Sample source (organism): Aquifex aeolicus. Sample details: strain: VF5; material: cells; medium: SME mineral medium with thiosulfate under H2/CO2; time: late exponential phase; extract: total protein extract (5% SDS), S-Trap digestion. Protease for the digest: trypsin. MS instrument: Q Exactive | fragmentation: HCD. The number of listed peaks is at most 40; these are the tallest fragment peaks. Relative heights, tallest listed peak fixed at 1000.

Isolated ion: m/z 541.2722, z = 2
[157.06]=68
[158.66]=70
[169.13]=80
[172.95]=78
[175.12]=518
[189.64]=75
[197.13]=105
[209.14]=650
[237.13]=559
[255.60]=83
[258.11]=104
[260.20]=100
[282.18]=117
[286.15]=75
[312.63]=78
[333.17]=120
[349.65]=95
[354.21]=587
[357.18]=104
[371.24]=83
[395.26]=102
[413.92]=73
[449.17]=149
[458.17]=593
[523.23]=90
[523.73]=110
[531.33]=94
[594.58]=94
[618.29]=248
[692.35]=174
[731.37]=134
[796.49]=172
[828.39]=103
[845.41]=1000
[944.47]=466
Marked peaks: y1 +R (175.12) | y6 (618.29) | y7 +I (731.37) | y8 +N (845.41) | y9 +V (944.47) | b2 +HV (237.13) | y2-H2O (286.15) | y8-NH3 (828.39) | b3-H2O (333.17) | a2 (209.14) | internal GAE (258.11)
Candidates, best first:
1. HVNIGAEGER 99%
Mass error: -1.3 ppm
Matched intensity: 54%
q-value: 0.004
Protein match: 2-amino-3,7-dideoxy-D-threo-hept-6-ulosonate synthase (aroA', O67506)
Residues: 112-121
Organism: Aquifex aeolicus
Measured neutral mass: 1080.530 Da
Termini: one end was not made by the enzyme